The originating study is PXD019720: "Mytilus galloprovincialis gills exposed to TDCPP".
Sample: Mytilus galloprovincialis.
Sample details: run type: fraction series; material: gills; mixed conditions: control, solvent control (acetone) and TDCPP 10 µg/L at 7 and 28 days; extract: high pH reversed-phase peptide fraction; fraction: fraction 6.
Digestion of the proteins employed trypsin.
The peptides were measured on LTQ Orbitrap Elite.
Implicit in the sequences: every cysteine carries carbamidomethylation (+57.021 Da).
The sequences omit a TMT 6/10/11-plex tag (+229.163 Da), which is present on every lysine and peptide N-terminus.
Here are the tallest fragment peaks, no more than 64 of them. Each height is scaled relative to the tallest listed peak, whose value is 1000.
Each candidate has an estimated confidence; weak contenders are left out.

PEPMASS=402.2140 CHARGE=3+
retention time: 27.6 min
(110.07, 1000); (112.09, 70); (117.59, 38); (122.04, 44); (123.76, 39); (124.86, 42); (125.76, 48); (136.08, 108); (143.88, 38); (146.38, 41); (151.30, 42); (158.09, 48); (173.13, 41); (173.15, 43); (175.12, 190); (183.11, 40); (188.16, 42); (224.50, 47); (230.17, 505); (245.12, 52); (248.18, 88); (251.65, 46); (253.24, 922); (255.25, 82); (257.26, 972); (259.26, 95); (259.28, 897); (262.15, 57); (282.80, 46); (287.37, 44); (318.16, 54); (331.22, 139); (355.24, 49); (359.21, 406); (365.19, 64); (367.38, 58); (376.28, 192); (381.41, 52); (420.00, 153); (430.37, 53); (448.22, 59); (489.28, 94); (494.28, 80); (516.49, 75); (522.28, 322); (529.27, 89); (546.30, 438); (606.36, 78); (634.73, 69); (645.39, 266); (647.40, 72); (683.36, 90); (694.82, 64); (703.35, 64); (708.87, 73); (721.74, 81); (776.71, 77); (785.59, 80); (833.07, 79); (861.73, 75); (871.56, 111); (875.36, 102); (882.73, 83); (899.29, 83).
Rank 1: EYHGNISR - confident, 99%
Molecular formula: C49[13C]4H82N15[15N]O16
Theoretical neutral mass: 1203.6199 Da
Mass error: +0.2 ppm
Intensity explained: 38%
Bond coverage: 6 of 7
Annotated peaks: 175.12 -> y1, 262.15 -> y2, 489.28 -> y4, 546.30 -> y5, 683.36 -> y6, 359.21 -> b1, 522.28 -> b2, 158.09 -> y1-NH3, 245.12 -> y2-NH3, 529.27 -> y5-NH3, 331.22 -> a1, 494.28 -> a2, 110.07 -> immonium H, 112.09 -> immonium R-NH3, 136.08 -> immonium Y, 230.17 -> tag ion